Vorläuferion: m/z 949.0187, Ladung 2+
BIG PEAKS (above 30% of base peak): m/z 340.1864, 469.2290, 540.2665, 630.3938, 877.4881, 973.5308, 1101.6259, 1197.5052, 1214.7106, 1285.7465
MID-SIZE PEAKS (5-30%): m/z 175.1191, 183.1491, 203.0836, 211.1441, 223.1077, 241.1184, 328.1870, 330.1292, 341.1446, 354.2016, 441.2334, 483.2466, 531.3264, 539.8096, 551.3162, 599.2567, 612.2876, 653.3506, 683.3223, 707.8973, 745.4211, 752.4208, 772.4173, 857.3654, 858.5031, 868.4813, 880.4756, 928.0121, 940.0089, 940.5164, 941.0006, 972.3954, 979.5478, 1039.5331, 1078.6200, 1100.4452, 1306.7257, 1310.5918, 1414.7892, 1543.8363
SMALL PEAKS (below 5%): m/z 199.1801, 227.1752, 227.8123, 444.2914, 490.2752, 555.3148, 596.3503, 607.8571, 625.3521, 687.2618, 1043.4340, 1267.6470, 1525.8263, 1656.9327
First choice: (ac)-TPLEEAIKDIDVSGVLR (likely, 70%); else (ac)-TPIEEAIKDIDVSGVLR (long shot, 25%)
The sequence fits with Ile and with Leu.
Labelled peaks for the leading candidate: 175.1191 (y(1)+), 183.1491 (internal-PL-CO), 211.1441 (internal-PL), 223.1077 (b(2)-H2O+), 241.1184 (b(2)+), 328.1870 (internal-IDV), 330.1292 (internal-EEA), 340.1864 (internal-PLE), 354.2016 (b(3)+), 444.2914 (y(4)+), 469.2290 (internal-PLEE), 483.2466 (b(4)+), 531.3264 (y(5)+), 540.2665 (internal-PLEEA), 551.3162 (y(10)++), 607.8571 (y(11)++), 612.2876 (b(5)+), 630.3938 (y(6)+), 653.3506 (internal-PLEEAI), 683.3223 (b(6)+), 707.8973 (y(13)++), 745.4211 (y(7)+), 772.4173 (y(14)++), 858.5031 (y(8)+), 868.4813 (y(16)-H2O++), 877.4881 (y(16)++), 940.0089 (precursor-H2O++), 940.5164 (precursor-H2O++ isotope), 973.5308 (y(9)+), 1039.5331 (b(9)+), 1101.6259 (y(10)+), 1214.7106 (y(11)+), 1267.6470 (b(11)+), 1285.7465 (y(12)+), 1414.7892 (y(13)+), 1525.8263 (y(14)-H2O+), 1543.8363 (y(14)+)

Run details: Proteins were proteolysed with trypsin. The mass spectrometer was Orbitrap Exploris 240.